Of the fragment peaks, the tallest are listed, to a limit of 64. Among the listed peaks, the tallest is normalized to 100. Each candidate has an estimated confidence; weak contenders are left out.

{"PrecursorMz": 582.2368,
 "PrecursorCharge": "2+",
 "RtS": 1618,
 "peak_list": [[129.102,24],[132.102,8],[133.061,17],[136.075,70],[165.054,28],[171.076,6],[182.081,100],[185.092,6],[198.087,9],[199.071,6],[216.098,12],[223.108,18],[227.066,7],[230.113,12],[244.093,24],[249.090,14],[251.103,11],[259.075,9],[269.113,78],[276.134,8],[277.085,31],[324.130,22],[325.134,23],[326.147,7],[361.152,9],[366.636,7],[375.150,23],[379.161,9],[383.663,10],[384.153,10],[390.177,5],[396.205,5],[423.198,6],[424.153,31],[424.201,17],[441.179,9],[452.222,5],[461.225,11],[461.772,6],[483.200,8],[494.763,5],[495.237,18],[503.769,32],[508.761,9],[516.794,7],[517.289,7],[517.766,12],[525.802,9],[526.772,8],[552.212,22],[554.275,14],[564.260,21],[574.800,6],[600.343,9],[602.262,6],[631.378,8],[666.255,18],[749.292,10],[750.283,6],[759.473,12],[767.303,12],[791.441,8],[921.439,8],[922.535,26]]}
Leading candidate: M(ox)EFQNTQSY
Estimated confidence: secure, 99%
Modifications: oxidation on M1 | Elemental formula: C49H70N12O19S | Explained intensity: 46% | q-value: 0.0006 | Source protein: FERM, ARHGEF and pleckstrin domain-containing protein 2 (FARP2, O94887) | Species: Homo sapiens | Residues the ladder does not order: M1-E2
Matched peaks: 136.075 (imm Y), 182.081 (y1), 198.087 (internal-NT-H2O), 216.098 (internal-NT), 230.113 (internal-TQ), 249.090 (a2), 251.103 (y2-H2O), 259.075 (b2-H2O), 269.113 (y2), 276.134 (internal-FQ), 277.085 (b2), 379.161 (y3-H2O), 390.177 (internal-FQN), 424.153 (b3), 552.212 (b4), 666.255 (b5), 749.292 (b6-H2O), 750.283 (b6-NH3), 767.303 (b6)

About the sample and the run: The sample was obtained from Homo sapiens. The study tests how the acetonitrile concentration used to elute MHC class I ligands from C18 cartridges changes which ligands are recovered, including modified peptides and allele-specific ligands. Immunoprecipitated MHC eluates from one cell line lysate were split and eluted with 5%, 20%, 35%, 50% acetonitrile or a sequential mix. The data also support a new MHC class I ligand prediction algorithm. Digestion enzyme: none used. MS/MS on Q Exactive, fragmentation by HCD.